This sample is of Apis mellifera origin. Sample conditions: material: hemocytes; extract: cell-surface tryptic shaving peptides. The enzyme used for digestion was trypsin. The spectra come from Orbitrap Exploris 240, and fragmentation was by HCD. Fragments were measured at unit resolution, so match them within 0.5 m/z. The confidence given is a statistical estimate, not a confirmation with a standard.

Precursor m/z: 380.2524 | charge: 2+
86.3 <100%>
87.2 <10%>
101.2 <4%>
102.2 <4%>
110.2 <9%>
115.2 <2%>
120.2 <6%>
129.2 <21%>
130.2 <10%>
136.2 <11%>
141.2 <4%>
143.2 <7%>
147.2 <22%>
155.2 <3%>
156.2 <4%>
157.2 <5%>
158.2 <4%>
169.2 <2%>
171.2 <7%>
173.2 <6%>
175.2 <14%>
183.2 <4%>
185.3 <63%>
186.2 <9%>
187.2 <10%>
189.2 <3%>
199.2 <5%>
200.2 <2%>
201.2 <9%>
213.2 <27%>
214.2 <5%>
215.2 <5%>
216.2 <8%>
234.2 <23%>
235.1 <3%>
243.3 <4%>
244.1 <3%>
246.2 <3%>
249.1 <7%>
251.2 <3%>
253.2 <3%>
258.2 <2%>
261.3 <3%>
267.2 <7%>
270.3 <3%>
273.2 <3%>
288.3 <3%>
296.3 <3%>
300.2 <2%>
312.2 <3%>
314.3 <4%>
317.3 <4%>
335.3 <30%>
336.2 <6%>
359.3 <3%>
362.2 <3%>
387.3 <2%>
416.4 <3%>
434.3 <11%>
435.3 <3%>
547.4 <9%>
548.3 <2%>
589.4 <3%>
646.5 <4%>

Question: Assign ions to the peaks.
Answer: y1 147.2 | y2 234.2 | y3 335.3 | y4 434.3 | y5 547.4 | y6 646.5 | b2 213.2 | y1-H2O 129.2 | y2-H2O 216.2 | y3-H2O 317.3 | y4-H2O 416.4 | a2 185.3 | y4 isotope 435.3 | y5 isotope 548.3

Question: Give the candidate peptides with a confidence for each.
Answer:
- IVIVTSK, very high, 99%

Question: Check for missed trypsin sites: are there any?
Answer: It has none.

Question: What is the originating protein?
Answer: Retinol dehydrogenase 11 (413869, A0A7M7R6Y5), residues 171 to 177.